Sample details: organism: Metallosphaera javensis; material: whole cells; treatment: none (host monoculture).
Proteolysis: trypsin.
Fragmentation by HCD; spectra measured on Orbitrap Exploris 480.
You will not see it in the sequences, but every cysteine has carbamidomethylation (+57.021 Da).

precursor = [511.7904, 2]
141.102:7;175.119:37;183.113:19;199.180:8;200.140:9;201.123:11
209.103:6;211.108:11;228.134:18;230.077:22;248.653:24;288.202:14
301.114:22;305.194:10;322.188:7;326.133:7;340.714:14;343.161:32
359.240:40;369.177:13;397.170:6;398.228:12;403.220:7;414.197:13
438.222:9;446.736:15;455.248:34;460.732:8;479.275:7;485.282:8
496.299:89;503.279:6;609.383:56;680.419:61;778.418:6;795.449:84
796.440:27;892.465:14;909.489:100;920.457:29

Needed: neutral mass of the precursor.
The expression (m/z − 1.00728) × 2 evaluates to 1021.566 Da.

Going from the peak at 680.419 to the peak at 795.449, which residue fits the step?
Taking the difference yields 115.030, in agreement with aspartate (D), residue mass 115.027.

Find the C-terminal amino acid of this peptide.
R (arginine).

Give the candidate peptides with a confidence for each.
INDALHALR
Confidence in the match: very strong, 99%

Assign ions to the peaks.
175.119: y_1, 288.202: y_2, 359.240: y_3, 496.299: y_4, 248.653: y_4 2+, 609.383: y_5, 305.194: y_5 2+, 680.419: y_6, 340.714: y_6 2+, 795.449: y_7, 398.228: y_7 2+, 909.489: y_8, 455.248: y_8 2+, 228.134: b_2, 343.161: b_3, 414.197: b_4, 479.275: y_4-NH3, 778.418: y_7-NH3, 892.465: y_8-NH3, 446.736: y_8-NH3 2+, 211.108: b_2-NH3, 326.133: b_3-NH3, 397.170: b_4-NH3, 200.140: a_2, 503.279: prec-NH3 2+, 209.103: internal HA, 230.077: internal ND, 301.114: internal NDA, 322.188: internal ALH

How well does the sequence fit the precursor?
Taking 511.7907 as the calculated m/z, the error equals -0.6 ppm.

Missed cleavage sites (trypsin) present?
None were missed.

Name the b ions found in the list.
b2, b3 and b4.